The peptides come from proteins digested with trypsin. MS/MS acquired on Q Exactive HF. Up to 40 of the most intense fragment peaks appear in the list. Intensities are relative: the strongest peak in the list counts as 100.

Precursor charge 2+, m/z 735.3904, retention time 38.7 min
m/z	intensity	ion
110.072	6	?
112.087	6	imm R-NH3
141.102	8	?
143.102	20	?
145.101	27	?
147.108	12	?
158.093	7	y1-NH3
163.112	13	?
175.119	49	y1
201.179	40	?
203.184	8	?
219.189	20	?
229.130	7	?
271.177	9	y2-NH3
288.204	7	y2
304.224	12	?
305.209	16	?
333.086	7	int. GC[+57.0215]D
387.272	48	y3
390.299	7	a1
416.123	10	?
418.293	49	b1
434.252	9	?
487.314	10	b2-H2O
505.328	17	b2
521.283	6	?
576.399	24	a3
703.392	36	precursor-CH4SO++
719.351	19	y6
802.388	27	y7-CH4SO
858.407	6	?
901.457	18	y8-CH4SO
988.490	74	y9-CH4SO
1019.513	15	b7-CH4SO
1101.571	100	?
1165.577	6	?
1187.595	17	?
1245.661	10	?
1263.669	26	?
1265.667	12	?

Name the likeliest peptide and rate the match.
- [+304.2054]-LSVM[+15.9949]GC[+57.0215]DVLR - 0.99

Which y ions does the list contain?
y1, y2, y3 and y6.

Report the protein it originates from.
Melanotransferrin (MELTF, A0A452FXA4), residues 153 to 162 (other genes whose proteins hold it: 1).

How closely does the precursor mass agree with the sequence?
Calculation gives m/z 735.3915, hence an error of -1.5 ppm.

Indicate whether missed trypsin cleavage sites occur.
None.